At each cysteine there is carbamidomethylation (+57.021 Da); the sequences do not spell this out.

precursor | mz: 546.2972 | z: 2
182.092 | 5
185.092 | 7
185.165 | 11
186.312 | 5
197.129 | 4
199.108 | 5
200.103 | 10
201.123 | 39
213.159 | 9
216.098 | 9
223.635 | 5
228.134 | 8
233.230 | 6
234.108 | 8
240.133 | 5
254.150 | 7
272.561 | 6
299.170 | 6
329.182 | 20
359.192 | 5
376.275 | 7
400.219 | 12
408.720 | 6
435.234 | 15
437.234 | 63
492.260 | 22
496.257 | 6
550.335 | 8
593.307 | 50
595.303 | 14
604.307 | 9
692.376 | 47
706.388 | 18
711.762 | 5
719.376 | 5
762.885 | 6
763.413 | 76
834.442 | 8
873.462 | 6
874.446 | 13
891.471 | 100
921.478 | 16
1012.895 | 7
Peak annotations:
mz,ion
492.260,y(4)
593.307,y(5)
692.376,y(6)
763.413,y(7)
891.471,y(8)
201.123,b(2)
329.182,b(3)
400.219,b(4)
873.462,y(8)-H2O
874.446,y(8)-NH3
437.234,y(8)-H2O^2+
200.103,internal QA
228.134,internal VQ
299.170,internal VQA
359.192,internal AVTS
Interpretation: TVQAVTSMVR (confidence 0.99)
Modified residues: none; Molecular formula: C45H82N14O15S; Error: -0.6 ppm; Intensity explained: 68%; Cleavages seen: 5 of 9; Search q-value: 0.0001; Source protein: Uncharacterized protein (CTHT_0033720, G0S5V1); Precursor neutral mass: 1090.580 Da; Stretches of unproven order: T1-V2, S7-R10

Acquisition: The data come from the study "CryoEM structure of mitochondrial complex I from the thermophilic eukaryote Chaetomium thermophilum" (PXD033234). Source organism: Thermochaetoides thermophila. Sample conditions: material: purified mitochondrial complex I. Digestion protease: trypsin. Spectra were recorded on Orbitrap Fusion Lumos using HCD fragmentation.